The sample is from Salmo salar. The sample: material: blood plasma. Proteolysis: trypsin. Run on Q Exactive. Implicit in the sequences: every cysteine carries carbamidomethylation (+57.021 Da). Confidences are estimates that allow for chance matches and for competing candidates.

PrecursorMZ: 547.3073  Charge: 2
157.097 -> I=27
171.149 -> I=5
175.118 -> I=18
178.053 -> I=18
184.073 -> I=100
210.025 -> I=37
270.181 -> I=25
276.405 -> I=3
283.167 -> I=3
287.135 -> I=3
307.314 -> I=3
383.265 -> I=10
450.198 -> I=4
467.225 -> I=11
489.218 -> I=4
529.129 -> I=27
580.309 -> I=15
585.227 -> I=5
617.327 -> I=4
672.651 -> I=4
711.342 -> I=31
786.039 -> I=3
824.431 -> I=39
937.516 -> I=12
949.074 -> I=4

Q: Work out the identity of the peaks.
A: 157.097 = b1, 175.118 = y1, 270.181 = b2, 287.135 = y2-NH3, 383.265 = b3, 450.198 = y3-NH3, 467.225 = y3, 580.309 = y4, 711.342 = y5, 824.431 = y6, 937.516 = y7

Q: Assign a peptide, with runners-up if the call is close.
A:
1) [Carbamyl]-IIIMLYER, 90%

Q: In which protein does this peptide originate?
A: Inter-alpha-trypsin inhibitor heavy chain H3 isoform X1 (LOC106583443, A0A1S3P657), residues 834 to 841.

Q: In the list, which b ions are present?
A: b1, b2 and b3.